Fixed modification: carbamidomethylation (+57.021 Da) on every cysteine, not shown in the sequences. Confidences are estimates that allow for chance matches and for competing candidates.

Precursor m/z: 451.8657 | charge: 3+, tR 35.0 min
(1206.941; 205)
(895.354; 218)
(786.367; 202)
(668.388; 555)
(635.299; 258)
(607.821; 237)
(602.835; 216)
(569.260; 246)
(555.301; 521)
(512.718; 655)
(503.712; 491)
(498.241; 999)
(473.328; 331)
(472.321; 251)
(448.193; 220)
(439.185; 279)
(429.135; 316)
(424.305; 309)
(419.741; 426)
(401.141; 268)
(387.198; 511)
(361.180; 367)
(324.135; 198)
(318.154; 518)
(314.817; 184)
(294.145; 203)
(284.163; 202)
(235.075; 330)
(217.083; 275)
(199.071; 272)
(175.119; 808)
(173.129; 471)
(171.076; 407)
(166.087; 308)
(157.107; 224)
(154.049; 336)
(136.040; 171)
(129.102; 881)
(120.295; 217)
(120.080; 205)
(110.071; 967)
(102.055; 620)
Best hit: ESIEEMHHADR
P(correct): 0.99
Other contenders: nothing close
PTMs: none; Formula: C54H84N18O21S; Monoisotopic mass: 1352.5779 Da; Precursor mass error: -1.9 ppm; Share of listed intensity explained: 45%; Bonds covered: 7 of 10; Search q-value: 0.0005; Observed mass: 1352.575 Da; Order not fixed by the main ion series: E1-S2, E5-M6, A9-D10
Assigned peaks: 498.241 (y4), 110.071 (H immonium), 175.119 (y1), 512.718 (y8++), 102.055 (a1), 318.154 (y5++), 503.712 (y8-H2O++), 361.180 (y3), 439.185 (y7-H2O++), 217.083 (b2), 199.071 (b2-H2O), 635.299 (y5), 569.260 (y9++), 157.107 (y1-H2O), 448.193 (y7++)

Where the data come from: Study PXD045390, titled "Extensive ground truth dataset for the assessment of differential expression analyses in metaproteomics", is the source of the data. For digestion, trypsin was used. The measurements used Orbitrap Exploris 480 as the mass spectrometer and HCD for fragmentation.